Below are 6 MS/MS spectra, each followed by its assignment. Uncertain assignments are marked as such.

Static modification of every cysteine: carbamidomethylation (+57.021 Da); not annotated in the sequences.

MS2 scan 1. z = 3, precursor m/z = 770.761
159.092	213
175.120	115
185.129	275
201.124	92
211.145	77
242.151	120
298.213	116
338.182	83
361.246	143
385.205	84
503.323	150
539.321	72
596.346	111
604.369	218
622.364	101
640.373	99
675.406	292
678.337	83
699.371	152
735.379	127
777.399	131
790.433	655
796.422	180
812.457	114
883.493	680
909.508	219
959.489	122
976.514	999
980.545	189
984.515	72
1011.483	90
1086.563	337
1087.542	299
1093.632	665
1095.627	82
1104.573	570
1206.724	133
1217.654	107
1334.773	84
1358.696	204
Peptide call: AILAEKADAPLIQWDATAATLK (0.99)
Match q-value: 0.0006 | Protein: Cytidine deaminase (cdd, A0A6S5JPP5) | Residues: 260-281 | Protein's organism: Enterobacter cloacae | Residues the ladder does not order: A1-I2, A4-D8, T20-K22
Peak identities:
immonium W 159.09
b2 185.13
internal PL 211.15
internal IQ 242.15
b3 298.21
y3 361.25
y5 503.32
y6 604.37
y7 675.41
y8 790.43
b8 812.46
b9 883.49
y9-NH3 959.49
y9 976.51
b10 980.55
y10-H2O 1086.56
y10-NH3 1087.54
b11 1093.63
y10 1104.57
b12 1206.72
y11 1217.65
b13 1334.77

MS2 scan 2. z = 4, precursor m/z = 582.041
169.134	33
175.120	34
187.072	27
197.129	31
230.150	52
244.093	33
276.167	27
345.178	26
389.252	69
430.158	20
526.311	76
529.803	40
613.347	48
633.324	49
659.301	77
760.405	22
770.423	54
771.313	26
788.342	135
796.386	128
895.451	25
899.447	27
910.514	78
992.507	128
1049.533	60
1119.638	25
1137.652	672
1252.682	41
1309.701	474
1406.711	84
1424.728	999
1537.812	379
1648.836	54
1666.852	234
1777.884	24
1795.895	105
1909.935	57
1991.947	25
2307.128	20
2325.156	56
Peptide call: TKDANEEIDGDARPVTSHLTR (0.99)
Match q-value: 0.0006 | Residues the ladder does not order: T1-K2, A12-R13, P14-T16
Peak identities:
internal PV-CO 169.13
y1 175.12
internal DA 187.07
internal PV 197.13
b2 230.15
internal NE 244.09
y2 276.17
b3 345.18
y3 389.25
internal DANE 430.16
y4 526.31
y5 613.35
b6 659.30
y14-H2O²⁺ 760.41
b7-NH3 771.31
b7 788.34
y8 910.51
y10-H2O 1119.64
y10 1137.65
y11 1252.68
y12 1309.70
y13-H2O 1406.71
y13 1424.73
y14 1537.81
y15-H2O 1648.84
y15 1666.85
y16-H2O 1777.88
y16 1795.90
y17 1909.94
parent 2325.16

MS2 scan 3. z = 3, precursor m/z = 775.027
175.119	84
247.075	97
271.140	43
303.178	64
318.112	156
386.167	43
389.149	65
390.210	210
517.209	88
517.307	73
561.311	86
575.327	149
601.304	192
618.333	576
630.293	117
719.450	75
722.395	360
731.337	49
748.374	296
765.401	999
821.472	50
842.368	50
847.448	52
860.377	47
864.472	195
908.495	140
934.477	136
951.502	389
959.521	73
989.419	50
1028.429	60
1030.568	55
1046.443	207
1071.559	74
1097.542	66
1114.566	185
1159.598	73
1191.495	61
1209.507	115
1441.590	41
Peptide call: NPQTTDASSSNPM(+15.99)TDRSTIQR (0.90)
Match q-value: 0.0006 | Residues the ladder does not order: N1-S10, N11-S17, T18-I19
Peak identities:
y1 175.12
y2 303.18
y4 517.31
b10 989.42

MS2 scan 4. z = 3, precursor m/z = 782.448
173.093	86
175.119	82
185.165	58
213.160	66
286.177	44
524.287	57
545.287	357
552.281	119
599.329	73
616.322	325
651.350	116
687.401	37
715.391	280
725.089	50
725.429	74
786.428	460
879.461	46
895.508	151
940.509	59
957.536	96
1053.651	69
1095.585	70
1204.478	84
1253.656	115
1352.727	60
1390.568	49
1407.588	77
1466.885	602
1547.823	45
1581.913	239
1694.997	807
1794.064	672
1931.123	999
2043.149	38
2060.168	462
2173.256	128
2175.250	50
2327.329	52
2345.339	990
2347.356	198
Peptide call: TAIEHVLDTGVRPINALLTVGR (0.90)
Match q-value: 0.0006 | Protein: Flagellum-specific ATP synthase (fliI, A0A7H8UFD6) | Residues: 153-174 | Protein's organism: Enterobacter cloacae | Residues the ladder does not order: T1-A2, T9-R12, P13-G21
Peak identities:
b2 173.09
y1 175.12
internal VL-CO 185.17
internal VL 213.16
b3 286.18
a5 524.29
b5 552.28
b6 651.35
y20³⁺ 725.09
y14-NH3²⁺ 725.43
b8 879.46
y10 1053.65
y14 1466.89
y15 1581.91
y16 1695.00
y17 1794.06
y18 1931.12
y19-NH3 2043.15
y19 2060.17
y20 2173.26
parent 2345.34

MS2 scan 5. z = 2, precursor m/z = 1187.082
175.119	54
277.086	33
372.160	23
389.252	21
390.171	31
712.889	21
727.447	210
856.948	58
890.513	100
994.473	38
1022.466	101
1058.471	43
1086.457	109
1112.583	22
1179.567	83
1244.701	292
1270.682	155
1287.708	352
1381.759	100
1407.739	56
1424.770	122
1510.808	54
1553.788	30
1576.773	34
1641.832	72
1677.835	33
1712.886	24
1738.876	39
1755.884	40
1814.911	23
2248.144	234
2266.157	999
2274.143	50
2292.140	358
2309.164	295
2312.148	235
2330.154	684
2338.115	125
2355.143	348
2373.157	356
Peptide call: QTTDLHTSTLSQLMTYEYLK (0.60)
Peak identities:
y13 1576.77
y14 1677.84
y15 1814.91
parent 2373.16

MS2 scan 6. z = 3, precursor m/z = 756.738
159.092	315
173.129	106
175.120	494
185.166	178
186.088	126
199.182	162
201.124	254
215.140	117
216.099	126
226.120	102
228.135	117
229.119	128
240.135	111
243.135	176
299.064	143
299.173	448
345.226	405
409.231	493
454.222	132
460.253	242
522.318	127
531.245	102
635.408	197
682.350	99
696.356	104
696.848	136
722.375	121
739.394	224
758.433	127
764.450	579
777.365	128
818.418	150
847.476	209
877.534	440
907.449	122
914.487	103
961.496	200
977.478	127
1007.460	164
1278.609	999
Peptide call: TTDTHTLHIEEILELLPHR (0.90)
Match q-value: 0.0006 | Protein: 3-hydroxyacyl-[acyl-carrier-protein] dehydratase FabZ (fabZ, A0A4Q4ABX1) | Residues: 2-20 | Protein's organism: Enterobacter cloacae | Residues the ladder does not order: T1-H8, I9-E11, P17-H18
Peak identities:
y1 175.12
internal TL 215.14
internal IE 243.14
y3 409.23
b8²⁺ 454.22
y4 522.32
y5 635.41
b12²⁺ 696.36
y6 764.45
y7 877.53
b11 1278.61

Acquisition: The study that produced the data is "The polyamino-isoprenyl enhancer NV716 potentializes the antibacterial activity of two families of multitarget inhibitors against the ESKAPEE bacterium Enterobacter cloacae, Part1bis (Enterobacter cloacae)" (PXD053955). Sample organism: Enterobacter cloacae. Enzyme: trypsin. Acquisition instrument: Q Exactive Plus. These are deconvoluted peaks, so an ion of higher charge, the precursor included, can appear at its 1+ m/z.